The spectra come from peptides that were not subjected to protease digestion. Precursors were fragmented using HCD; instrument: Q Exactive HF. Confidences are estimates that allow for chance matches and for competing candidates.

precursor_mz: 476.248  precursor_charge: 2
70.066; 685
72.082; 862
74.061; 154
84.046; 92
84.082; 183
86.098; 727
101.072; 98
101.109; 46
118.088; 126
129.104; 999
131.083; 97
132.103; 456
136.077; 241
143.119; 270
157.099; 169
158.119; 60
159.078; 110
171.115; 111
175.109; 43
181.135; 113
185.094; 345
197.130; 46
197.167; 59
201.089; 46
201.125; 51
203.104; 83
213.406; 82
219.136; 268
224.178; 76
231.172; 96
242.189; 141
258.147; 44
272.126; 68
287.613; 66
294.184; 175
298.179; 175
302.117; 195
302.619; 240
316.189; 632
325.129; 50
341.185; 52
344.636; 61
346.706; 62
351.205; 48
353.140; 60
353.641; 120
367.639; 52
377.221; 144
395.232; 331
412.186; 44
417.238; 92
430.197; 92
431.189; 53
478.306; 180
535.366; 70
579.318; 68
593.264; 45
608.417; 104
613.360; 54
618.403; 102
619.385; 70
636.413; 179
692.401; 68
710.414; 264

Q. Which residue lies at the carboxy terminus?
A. Leucine or isoleucine, L/I.

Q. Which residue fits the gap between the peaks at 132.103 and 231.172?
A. Gap: 99.069 | Match: valine (V) | Residue mass: 99.068

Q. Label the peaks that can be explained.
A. y1 (132.103); y2 (231.172); b2 (159.078); b5 (430.197); b6 (593.264); b5-H2O (412.186); a2 (131.083); internal AAE (272.126); Imm-V (72.082); Imm-E-H2O (84.046); Imm-L/I (86.098); Imm-Q (101.072); Imm-Y (136.077)

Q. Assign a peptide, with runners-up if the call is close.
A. SAAEAYQVL (prob. 99%)
Probable co-eluting peptide: KIPPVTPSI, charge 2, m/z 476.30; its peaks: y2 (219.136); b2 (242.189); y3 (316.189); y4 (417.238); b5 (535.366); y6 (613.360); b6 (636.413); y7 (710.414)